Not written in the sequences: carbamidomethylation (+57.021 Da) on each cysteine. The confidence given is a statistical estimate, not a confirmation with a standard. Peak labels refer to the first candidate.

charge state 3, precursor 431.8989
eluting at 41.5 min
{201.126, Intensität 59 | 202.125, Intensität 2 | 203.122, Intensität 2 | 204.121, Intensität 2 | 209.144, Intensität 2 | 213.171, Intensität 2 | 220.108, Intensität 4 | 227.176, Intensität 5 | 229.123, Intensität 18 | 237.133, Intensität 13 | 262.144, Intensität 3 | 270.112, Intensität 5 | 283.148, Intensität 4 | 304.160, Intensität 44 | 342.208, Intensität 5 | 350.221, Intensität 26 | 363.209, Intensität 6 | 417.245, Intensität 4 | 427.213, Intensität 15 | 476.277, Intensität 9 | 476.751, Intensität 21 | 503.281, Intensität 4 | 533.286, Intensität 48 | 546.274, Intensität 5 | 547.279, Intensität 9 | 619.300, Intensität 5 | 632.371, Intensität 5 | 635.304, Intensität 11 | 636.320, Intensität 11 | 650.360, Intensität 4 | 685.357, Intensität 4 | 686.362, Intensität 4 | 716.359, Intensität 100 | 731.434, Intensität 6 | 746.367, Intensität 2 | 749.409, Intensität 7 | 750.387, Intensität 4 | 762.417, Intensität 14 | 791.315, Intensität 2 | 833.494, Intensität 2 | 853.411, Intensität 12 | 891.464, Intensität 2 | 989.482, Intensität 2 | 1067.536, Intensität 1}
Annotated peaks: 304.160 = y2, 619.300 = y5, 716.359 = y6, 853.411 = y7, 427.213 = y7²⁺, 476.751 = y8²⁺, 533.286 = y9²⁺, 229.123 = b2, 342.208 = b3, 201.126 = a2, 227.176 = int. LL, 350.221 = int. LVH
Proposed sequence: DLLVHPVTDER, probability 99%
Chemical formula: C56H92N16O19; Calculated monoisotopic mass: 1292.6725 Da; Bond coverage: 6 of 10; Measured neutral mass: 1292.675 Da

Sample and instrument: Sample organism: Oncorhynchus mykiss. The sample: material: posterior intestinal mucosa; treatment: Yersinia ruckeri biotype 1 (CSF007-82) bath exposure; time: 3 days post exposure; extract: FASP tryptic digest. The sample was digested using trypsin. The experiment used TripleTOF 5600 as its mass spectrometer.